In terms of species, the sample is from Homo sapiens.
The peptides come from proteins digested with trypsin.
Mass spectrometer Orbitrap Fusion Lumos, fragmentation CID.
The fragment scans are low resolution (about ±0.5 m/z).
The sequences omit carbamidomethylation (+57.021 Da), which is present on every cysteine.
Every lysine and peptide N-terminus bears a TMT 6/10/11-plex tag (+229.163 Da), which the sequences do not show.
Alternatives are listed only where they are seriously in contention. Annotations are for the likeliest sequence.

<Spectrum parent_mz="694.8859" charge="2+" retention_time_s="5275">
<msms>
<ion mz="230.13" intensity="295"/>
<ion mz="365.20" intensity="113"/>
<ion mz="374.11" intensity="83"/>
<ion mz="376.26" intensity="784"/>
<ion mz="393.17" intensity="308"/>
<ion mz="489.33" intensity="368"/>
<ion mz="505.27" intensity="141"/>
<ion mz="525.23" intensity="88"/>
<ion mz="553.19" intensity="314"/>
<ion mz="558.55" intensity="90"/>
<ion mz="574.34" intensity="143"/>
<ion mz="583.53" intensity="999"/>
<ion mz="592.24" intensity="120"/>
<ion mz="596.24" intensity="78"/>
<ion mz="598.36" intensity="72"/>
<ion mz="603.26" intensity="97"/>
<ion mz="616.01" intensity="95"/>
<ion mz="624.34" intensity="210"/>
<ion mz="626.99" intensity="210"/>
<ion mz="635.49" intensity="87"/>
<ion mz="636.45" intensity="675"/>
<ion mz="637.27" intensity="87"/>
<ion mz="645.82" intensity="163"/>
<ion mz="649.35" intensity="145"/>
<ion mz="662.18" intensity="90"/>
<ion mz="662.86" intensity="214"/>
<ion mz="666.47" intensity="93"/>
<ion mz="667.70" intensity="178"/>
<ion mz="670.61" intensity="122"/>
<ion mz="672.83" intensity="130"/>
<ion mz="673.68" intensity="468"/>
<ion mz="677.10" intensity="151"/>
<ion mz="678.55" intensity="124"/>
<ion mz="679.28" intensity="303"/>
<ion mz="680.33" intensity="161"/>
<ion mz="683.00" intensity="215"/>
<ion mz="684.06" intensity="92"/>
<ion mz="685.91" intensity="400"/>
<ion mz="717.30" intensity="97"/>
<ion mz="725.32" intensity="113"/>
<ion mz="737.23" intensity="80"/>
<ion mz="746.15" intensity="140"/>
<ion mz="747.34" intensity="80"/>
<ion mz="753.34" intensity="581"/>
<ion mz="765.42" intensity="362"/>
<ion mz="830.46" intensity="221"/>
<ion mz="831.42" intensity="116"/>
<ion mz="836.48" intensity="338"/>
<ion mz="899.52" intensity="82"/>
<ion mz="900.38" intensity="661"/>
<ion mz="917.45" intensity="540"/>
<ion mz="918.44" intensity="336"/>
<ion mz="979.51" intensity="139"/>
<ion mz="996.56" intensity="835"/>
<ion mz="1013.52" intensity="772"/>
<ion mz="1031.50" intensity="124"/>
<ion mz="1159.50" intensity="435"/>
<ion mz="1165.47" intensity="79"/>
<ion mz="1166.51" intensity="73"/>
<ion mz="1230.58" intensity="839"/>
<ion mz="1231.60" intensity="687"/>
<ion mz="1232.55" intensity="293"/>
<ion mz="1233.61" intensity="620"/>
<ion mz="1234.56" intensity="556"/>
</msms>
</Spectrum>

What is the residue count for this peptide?
A total of 7 residues.

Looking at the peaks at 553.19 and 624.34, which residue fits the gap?
It works out to 71.15, which fits alanine (A) (residue mass 71.04).

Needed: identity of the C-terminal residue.
The residue is lysine (K).

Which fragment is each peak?
376.26 (y1+); 489.33 (y2+); 636.45 (y3+); 765.42 (y4+); 836.48 (y5+); 996.56 (y6+); 393.17 (b1+); 553.19 (b2+); 624.34 (b3+); 753.34 (b4+); 900.38 (b5+); 1013.52 (b6+); 979.51 (y6-NH3+); 365.20 (a1+); 525.23 (a2+); 596.24 (a3+); 725.32 (a4+); 685.91 (precursor-H2O++); 637.27 (y3+ isotope)

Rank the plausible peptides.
{"YCAEFIK": 0.99}